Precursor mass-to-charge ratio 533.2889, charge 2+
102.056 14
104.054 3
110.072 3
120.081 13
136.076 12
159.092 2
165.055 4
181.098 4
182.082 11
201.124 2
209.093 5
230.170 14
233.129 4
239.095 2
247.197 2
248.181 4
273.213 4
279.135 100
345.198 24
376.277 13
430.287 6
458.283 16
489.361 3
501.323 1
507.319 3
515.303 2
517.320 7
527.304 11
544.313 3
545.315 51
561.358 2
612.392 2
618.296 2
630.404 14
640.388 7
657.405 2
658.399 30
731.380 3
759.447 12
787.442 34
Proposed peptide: (tmt)-DLSLEPY [0.99]
Elemental formula: C46[13C]4H77N8[15N]O16; Precursor mass error: +3.7 ppm; Share of listed intensity explained: 81%; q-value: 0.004; Protein: Antithrombin-III (SERPINC1, I3JLQ7); Residues whose order the peaks leave open: none
Fragment matches:
- imm. E, 102.056
- imm. Y, 136.076
- y1, 182.082
- internal LS, 201.124
- whole tag, 230.170
- y2, 279.135
- b1, 345.198
- a2, 430.287
- b2, 458.283
- a3, 517.320
- b3-H2O, 527.304
- b3, 545.315
- a4, 630.404
- b4-H2O, 640.388
- b4, 658.399
- a5, 759.447
- b5, 787.442

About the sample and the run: Organism: Oreochromis niloticus niloticus. Tissue lysis in urea/SDS, reduction, alkylation, trypsin digestion, TMT labelling, pooling, high-pH reversed-phase fractionation, then nanoLC C18 with Q Exactive MS/MS (m/z 350-1300). Protease for the digest: trypsin. Mass spectrometer Q Exactive, fragmentation HCD.